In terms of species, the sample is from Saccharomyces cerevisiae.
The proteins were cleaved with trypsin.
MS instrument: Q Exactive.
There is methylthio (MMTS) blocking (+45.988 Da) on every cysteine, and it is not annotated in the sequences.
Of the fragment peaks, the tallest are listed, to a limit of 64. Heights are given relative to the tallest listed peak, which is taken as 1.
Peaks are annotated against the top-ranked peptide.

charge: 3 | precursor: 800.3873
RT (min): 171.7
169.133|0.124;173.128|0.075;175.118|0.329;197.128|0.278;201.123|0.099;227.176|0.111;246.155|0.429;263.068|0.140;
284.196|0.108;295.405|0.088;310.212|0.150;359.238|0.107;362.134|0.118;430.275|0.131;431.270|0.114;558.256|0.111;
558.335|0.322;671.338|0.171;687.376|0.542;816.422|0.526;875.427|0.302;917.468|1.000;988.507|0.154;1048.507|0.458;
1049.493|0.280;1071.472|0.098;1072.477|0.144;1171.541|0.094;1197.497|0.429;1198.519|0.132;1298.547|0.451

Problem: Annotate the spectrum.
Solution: y8 = 917.468, y6 = 687.376, y7 = 816.422, y9 = 1048.507, y11 = 1298.547, y2 = 246.155, y10 = 1197.497, y1 = 175.118, y5 = 558.335, b8 = 875.427, internal-PV = 197.128, b6 = 671.338, b9 = 988.507, internal-PVI = 310.212, internal-DM[+15.9949] = 263.068, y4 = 430.275, internal-PV-CO = 169.133, b3 = 362.134, internal-LL = 227.176, b5 = 558.256, internal-GLL = 284.196, y3 = 359.238

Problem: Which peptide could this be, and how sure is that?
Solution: VDM[+15.9949]PVIFGLLTCMTEEQALAR - near certain

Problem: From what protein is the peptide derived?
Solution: 6,7-dimethyl-8-ribityllumazine synthase (RIB4, P50861), residues 117 to 137.

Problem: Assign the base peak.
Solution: Peak at m/z 917.468, assigned y8: the last 8 residues (TEEQALAR), charge 1+.

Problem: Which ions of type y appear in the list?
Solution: y1, y2, y3, y4, y5, y6, y7, y8, y9, y10 and y11.

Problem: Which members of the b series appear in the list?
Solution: b3, b5, b6, b8 and b9.